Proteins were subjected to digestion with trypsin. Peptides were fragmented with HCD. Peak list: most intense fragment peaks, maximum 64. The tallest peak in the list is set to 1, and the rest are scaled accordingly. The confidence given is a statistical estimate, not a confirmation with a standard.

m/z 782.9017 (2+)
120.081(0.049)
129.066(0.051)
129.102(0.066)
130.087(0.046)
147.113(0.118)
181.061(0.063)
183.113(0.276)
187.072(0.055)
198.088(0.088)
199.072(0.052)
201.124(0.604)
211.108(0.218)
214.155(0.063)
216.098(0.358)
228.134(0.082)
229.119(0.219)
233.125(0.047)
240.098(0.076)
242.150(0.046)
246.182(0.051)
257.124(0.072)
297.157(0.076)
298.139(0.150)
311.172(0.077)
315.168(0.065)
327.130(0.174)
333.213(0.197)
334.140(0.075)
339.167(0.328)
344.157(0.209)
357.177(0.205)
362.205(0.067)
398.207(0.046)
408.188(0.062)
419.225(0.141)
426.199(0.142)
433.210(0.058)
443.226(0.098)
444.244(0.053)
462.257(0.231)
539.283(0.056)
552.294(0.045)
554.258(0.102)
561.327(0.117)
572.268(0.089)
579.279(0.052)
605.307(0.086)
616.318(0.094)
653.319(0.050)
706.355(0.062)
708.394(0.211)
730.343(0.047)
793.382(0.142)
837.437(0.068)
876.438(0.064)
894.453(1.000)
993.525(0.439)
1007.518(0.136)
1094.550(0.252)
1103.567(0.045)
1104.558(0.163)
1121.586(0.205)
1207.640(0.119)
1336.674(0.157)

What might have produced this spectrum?
EVSQQVGEFVESVK
How sure: 99%

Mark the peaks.
120.08: F immonium | 129.10: y1-18 | 130.09: y1-17 | 147.11: y1 | 187.07: int. GE | 198.09: int. SQ-18 | 201.12: a2 | 211.11: b2-18 | 216.10: int. SQ | 228.13: int. QV | 229.12: b2 | 246.18: y2 | 257.12: int. QQ | 297.16: int. VSQ-18 | 298.14: b3-18 | 315.17: int. VSQ | 333.21: y3 | 334.14: int. GEF | 344.16: int. SQQ | 419.23: y7(2+) | 426.20: b4-18 | 433.21: int. VGEF | 443.23: int. VSQQ | 444.24: y4-18 | 462.26: y4 | 552.29: y10-18(2+) | 554.26: b5-18 | 561.33: y5 | 572.27: b5 | 616.32: y11-18(2+) | 708.39: y6 | 837.44: y7 | 894.45: y8 | 993.53: y9 | 1103.57: y10-18 | 1104.56: y10-17 | 1121.59: y10 | 1336.67: y12
Likely co-fragmented peptide: EVQLSLTSTWGSQK (2+, m/z 782.41): 357.18: b3 | 362.21: y3 | 605.31: y5 | 706.36: y6 | 793.38: y7 | 1007.52: y9 | 1094.55: y10 | 1207.64: y11